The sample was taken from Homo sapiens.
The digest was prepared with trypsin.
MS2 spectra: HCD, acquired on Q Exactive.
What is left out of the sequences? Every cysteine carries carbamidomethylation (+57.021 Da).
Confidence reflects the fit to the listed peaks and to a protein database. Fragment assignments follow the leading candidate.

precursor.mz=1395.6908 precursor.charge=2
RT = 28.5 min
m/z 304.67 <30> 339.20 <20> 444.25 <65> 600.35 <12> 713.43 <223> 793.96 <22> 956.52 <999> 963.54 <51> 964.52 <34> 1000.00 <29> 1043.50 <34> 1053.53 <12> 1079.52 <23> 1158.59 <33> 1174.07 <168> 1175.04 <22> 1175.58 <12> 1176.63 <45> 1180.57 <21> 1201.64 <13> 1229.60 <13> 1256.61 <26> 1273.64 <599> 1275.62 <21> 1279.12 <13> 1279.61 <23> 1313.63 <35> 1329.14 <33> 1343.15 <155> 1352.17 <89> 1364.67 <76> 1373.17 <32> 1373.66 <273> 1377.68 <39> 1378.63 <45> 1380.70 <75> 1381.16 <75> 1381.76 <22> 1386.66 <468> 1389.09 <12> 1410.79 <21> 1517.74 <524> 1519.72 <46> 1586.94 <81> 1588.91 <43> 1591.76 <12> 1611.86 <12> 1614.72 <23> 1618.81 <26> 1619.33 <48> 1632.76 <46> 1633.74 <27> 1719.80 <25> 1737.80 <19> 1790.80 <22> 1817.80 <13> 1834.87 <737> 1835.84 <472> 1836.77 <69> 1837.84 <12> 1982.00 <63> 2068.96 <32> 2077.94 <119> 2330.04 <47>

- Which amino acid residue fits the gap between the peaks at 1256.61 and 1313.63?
  The spacing comes out at 57.02. That corresponds to glycine (G), residue mass 57.02.

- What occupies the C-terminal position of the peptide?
  Serine (S).

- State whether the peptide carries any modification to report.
  No modifications to list.

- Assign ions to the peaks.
  444.25 = y4; 600.35 = y5 +R; 713.43 = y6 +L; 956.52 = y9 +GGE; 1256.61 = y12 +GQD; 1313.63 = y13 +G; 1517.74 = y15 +GF; 1632.76 = y16 +D; 1000.00 = y19²⁺ +PLR; 1043.50 = y20²⁺ +S; 1158.59 = b12; 1273.64 = b13 +D; 1591.76 = b17; 1719.80 = b18 +Q; 1834.87 = b19 +D; 2077.94 = b22 +GGE; 1174.07 = b24²⁺ +LR; 1279.12 = b26²⁺ +PL; 1343.15 = b27²⁺ +Q; 1053.53 = y10-H2O; 1614.72 = y16-H2O; 1982.00 = y19-NH3; 1817.80 = b19-NH3; 1386.66 = prec-H2O²⁺; 339.20 = internal PLQ; 1279.61 = b26²⁺ 13C

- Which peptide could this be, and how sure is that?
    ATATSTTASPLRDGFGGQDGGELRPLQS: very strong

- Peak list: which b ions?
  b12, b13, b17, b18, b19, b22, b24, b26 and b27.

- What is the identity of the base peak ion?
  The peak at m/z 956.52 is assigned to y9, which represents the last 9 residues (GGELRPLQS), charge 1+.

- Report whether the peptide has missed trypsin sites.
  1, after R12.